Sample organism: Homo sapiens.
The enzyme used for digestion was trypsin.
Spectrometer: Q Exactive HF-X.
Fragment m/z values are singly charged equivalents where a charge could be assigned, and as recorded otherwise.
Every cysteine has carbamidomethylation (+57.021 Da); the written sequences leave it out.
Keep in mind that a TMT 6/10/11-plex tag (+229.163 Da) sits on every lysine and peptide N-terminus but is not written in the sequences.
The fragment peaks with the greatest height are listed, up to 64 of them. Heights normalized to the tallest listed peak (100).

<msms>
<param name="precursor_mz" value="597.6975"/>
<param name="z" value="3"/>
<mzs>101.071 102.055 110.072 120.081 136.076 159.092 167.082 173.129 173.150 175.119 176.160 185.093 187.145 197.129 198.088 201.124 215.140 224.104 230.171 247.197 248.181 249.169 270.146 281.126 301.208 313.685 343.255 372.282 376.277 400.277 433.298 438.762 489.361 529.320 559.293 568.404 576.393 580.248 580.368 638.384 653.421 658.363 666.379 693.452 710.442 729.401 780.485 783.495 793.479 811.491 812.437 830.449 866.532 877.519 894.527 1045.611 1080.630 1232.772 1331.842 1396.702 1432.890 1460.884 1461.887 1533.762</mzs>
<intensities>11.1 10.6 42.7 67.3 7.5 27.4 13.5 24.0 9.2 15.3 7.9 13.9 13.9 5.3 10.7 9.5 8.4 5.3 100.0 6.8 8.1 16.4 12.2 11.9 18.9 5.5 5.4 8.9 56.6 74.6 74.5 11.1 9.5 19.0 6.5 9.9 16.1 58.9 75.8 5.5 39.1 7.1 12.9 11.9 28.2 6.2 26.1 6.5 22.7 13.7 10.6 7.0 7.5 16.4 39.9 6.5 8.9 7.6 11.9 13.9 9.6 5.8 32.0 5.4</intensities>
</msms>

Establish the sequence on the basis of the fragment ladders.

In neutral form, the 3+ precursor at m/z 597.6975 has a mass of 1790.071 Da.

Beginning at water plus a proton (19.018), read the y ions from the C-terminus:
y1 376.277: +357.259 = K(+229.16)
y2 433.298: +57.021 = G
y3 580.368: +147.070 = F
y4 693.452: +113.084 = L/I
y5 780.485: +87.033 = S
Subtracting the last y ion from MH+: 1010.59 = an open gap

The b series goes from the N-terminus, and its starting value is a proton (1.007):
b1 301.208: +300.201 = A with the terminal +229.16
b2 400.277: +99.069 = V
b ion 653.421: +253.144 = a gap (could be P + R, in either order)
b ion 710.442: +57.021 = G
b ion 811.491: +101.049 = T

Across the two ladders, b 811.491 to the complement of y 780.485: 200.11 = a gap (could be L/I + S, or T + V, in either order)

The steps fix AV[253.144 Da]GT[200.11 Da]SLFGK, where a mass stands for residues that they leave open. Each L may be isoleucine.

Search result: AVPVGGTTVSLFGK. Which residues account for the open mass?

Gap 253.144 -> PVG (253.143)
Gap 200.11 -> TV (200.116)
Whole peptide: calculated 1790.071 Da, measured 1790.071.

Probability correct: 0.99
Labelled peaks: 120.081 -> immonium F; 173.129 -> internal-TV-CO; 197.129 -> internal-VP; 201.124 -> internal-TV; 230.171 -> tag ion; 301.208 -> b1+; 372.282 -> a2+; 376.277 -> y1+; 400.277 -> b2+; 433.298 -> y2+; 580.368 -> y3+; 653.421 -> b5+; 693.452 -> y4+; 710.442 -> b6+; 780.485 -> y5+; 783.495 -> a7+; 793.479 -> b7-H2O+; 811.491 -> b7+; 894.527 -> b8-H2O+; 1080.630 -> b10-H2O+